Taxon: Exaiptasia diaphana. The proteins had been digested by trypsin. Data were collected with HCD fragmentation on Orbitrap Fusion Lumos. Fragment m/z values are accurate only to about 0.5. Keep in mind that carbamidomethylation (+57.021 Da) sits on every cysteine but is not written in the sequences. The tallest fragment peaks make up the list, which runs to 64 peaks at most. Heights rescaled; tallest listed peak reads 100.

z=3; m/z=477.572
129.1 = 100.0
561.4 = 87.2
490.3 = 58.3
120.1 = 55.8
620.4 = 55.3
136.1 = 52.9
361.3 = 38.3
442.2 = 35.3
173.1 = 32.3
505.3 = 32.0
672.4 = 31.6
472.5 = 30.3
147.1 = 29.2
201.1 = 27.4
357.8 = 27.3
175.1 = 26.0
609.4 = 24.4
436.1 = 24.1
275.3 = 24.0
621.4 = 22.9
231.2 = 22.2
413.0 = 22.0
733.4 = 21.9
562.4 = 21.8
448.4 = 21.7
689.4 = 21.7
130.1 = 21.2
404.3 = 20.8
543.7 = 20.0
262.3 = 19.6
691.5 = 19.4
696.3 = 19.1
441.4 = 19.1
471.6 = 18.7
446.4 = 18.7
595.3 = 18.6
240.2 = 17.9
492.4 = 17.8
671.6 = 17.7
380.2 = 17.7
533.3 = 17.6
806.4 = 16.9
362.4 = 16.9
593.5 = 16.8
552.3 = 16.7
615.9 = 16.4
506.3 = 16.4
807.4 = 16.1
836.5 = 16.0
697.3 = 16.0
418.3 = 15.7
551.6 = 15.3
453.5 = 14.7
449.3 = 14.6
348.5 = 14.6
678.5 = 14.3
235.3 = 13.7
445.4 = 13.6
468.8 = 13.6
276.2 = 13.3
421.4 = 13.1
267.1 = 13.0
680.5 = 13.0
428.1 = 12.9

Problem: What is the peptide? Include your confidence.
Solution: AEKHEFQAEVSR (99%)

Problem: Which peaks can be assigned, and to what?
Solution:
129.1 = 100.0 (none)
561.4 = 87.2 (y5)
490.3 = 58.3 (y4)
120.1 = 55.8 (imm F)
620.4 = 55.3 (none)
136.1 = 52.9 (none)
361.3 = 38.3 (y3)
442.2 = 35.3 (none)
173.1 = 32.3 (a2)
505.3 = 32.0 (none)
672.4 = 31.6 (none)
472.5 = 30.3 (none)
147.1 = 29.2 (none)
201.1 = 27.4 (b2)
357.8 = 27.3 (none)
175.1 = 26.0 (y1)
609.4 = 24.4 (none)
436.1 = 24.1 (none)
275.3 = 24.0 (none)
621.4 = 22.9 (none)
231.2 = 22.2 (none)
413.0 = 22.0 (none)
733.4 = 21.9 (none)
562.4 = 21.8 (y5 13C)
448.4 = 21.7 (none)
689.4 = 21.7 (y6)
130.1 = 21.2 (none)
404.3 = 20.8 (none)
543.7 = 20.0 (none)
262.3 = 19.6 (y2)
691.5 = 19.4 (none)
696.3 = 19.1 (none)
441.4 = 19.1 (none)
471.6 = 18.7 (none)
446.4 = 18.7 (none)
595.3 = 18.6 (b5)
240.2 = 17.9 (none)
492.4 = 17.8 (none)
671.6 = 17.7 (none)
380.2 = 17.7 (none)
533.3 = 17.6 (none)
806.4 = 16.9 (none)
362.4 = 16.9 (none)
593.5 = 16.8 (none)
552.3 = 16.7 (none)
615.9 = 16.4 (y10(2+))
506.3 = 16.4 (none)
807.4 = 16.1 (none)
836.5 = 16.0 (y7)
697.3 = 16.0 (none)
418.3 = 15.7 (none)
551.6 = 15.3 (none)
453.5 = 14.7 (none)
449.3 = 14.6 (none)
348.5 = 14.6 (none)
678.5 = 14.3 (none)
235.3 = 13.7 (none)
445.4 = 13.6 (none)
468.8 = 13.6 (none)
276.2 = 13.3 (none)
421.4 = 13.1 (none)
267.1 = 13.0 (none)
680.5 = 13.0 (y11(2+))
428.1 = 12.9 (none)

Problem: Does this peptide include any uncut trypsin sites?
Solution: The missed-cleavage count is 1, with no cut after K3.